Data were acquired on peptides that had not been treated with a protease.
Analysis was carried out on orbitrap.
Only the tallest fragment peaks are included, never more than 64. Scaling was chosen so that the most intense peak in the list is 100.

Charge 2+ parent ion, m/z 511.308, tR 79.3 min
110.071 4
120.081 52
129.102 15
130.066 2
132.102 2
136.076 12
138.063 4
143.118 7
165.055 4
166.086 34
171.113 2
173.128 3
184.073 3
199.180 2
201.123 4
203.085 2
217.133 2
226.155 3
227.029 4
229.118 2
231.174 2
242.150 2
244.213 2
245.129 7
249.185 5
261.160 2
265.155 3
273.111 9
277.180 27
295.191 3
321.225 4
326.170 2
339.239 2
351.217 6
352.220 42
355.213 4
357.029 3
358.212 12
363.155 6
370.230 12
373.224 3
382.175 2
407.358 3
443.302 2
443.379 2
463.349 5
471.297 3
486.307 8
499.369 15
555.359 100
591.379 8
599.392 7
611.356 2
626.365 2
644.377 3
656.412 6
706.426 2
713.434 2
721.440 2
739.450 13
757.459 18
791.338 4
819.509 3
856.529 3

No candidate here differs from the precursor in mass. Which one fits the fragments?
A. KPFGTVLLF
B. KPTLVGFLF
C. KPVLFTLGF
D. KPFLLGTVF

KPFLLGTVF, choice D. Matched fragment ions of the b and y series: 4 for A, 3 for B, 3 for C and 9 for D.

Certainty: high
Peaks accounted for: {"120.081": "imm. F", "166.086": "y1", "757.459": "b7", "739.450": "b7-H2O", "358.212": "int. PFL", "370.230": "b7-H2O++", "486.307": "b4", "599.392": "b5", "656.412": "b6", "355.213": "b3-H2O", "226.155": "b2", "373.224": "b3", "471.297": "int. PFLL", "265.155": "y2", "856.529": "b8"}